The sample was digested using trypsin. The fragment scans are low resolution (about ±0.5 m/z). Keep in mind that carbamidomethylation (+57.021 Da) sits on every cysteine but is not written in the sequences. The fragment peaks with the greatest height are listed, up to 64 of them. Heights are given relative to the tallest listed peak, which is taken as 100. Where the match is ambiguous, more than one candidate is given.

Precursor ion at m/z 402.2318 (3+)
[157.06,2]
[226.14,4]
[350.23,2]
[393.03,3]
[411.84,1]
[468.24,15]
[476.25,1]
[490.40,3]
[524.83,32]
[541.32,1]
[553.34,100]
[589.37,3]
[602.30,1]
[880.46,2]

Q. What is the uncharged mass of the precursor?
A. First m/z − 1.00728, then × 3: 1203.674 Da.

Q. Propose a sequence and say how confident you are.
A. VGIIR(+10.01)DWEAK(+8.01), very high, 99%

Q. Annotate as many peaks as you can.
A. 553.34 is y9++, 524.83 is y8++, 468.24 is y7++, 226.14 is y2, 490.40 is b8++, 157.06 is b2, 541.32 is y4

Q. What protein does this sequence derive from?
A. Small ribosomal subunit protein uS3 (rpsC, A6QJ86), residues 12 to 21.

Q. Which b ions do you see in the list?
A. b2 and b8.